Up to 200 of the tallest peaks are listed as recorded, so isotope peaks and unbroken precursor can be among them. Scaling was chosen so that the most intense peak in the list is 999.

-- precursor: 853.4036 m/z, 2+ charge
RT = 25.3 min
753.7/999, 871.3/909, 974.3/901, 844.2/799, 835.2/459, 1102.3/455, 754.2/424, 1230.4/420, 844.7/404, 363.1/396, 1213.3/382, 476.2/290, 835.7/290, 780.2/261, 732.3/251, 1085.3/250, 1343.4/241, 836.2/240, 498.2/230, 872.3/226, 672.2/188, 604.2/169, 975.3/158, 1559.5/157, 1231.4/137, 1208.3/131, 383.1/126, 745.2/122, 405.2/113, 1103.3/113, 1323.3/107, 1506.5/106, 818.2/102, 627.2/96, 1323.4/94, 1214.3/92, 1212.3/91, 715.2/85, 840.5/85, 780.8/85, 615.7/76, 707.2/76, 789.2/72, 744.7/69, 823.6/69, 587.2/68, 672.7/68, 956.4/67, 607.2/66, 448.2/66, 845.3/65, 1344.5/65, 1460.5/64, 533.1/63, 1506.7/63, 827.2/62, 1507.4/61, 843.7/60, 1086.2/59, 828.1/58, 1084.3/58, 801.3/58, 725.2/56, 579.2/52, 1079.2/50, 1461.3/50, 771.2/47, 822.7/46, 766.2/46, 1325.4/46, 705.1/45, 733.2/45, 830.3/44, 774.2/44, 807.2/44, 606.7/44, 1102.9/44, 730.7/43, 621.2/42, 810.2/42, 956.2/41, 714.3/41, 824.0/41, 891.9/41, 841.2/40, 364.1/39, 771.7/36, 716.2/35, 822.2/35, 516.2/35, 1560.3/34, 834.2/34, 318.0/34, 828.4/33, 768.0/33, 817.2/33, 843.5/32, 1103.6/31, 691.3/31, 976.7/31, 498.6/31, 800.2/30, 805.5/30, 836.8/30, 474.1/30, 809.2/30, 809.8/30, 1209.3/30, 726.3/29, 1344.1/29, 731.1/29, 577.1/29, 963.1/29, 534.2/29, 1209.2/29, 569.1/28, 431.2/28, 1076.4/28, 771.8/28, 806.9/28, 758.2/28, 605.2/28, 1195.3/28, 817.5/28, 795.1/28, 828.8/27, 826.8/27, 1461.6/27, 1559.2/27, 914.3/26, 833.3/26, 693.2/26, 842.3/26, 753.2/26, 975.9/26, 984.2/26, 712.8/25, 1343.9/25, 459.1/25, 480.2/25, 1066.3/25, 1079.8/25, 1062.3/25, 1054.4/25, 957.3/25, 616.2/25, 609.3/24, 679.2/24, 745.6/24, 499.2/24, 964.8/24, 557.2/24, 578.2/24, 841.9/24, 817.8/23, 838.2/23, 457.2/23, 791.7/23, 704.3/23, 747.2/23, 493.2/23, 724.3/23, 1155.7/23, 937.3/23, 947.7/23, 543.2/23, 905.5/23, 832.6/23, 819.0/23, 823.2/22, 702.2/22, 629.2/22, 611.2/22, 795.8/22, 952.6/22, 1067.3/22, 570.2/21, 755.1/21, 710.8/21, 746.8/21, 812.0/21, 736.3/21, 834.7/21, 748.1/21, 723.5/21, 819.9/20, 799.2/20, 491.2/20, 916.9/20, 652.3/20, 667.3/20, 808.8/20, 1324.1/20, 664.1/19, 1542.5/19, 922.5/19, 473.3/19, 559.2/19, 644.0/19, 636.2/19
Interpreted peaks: 363.1 is b(3) | 364.1 is b(3) isotope | 383.1 is y(3) | 459.1 is b(4)-NH3 | 476.2 is b(4) | 480.2 is y(4)-H2O | 498.2 is y(4) | 587.2 is b(5)-NH3 | 604.2 is b(5) | 605.2 is b(5) isotope | 627.2 is y(5) | 672.2 is y(11)^2 | 714.3 is b(6)-H2O | 715.2 is b(6)-NH3 | 716.2 is b(6)-NH3 isotope | 732.3 is b(6) | 733.2 is b(6) isotope | 753.7 is y(12)^2 | 774.2 is y(6) | 780.2 is b(13)^2 | 817.2 is b(7)-H2O | 818.2 is b(7)-NH3 | 835.2 is b(7) | 844.2 is p-H2O^2 | 871.3 is y(7) | 872.3 is y(7) isotope | 914.3 is b(8)-H2O | 974.3 is y(8) | 975.3 is y(8) isotope | 1062.3 is b(9)-NH3 | 1084.3 is y(9)-H2O | 1085.3 is y(9)-NH3 | 1086.2 is y(9)-NH3 isotope | 1102.3 is y(9) | 1208.3 is b(10) | 1209.2 is b(10) isotope | 1230.4 is y(10) | 1231.4 is y(10) isotope | 1323.4 is b(11) | 1343.4 is y(11) | 1460.5 is b(12) | 1506.5 is y(12) | 1542.5 is b(13)-NH3 | 1559.5 is b(13) | 1560.3 is b(13) isotope
Proposed peptide: AQYLQQCPFEDHVK [high, 99%]
Modifications: none
Measured neutral mass: 1704.793 Da

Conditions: The analysed material came from Homo sapiens. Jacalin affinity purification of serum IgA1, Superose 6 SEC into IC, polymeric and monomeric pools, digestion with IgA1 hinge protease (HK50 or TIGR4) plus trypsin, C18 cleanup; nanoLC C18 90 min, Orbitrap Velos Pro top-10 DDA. The proteins had been digested by trypsin. Recorded with CID fragmentation (instrument: LTQ Orbitrap Velos). Low-resolution MS/MS; allow 0.5 m/z on fragment masses.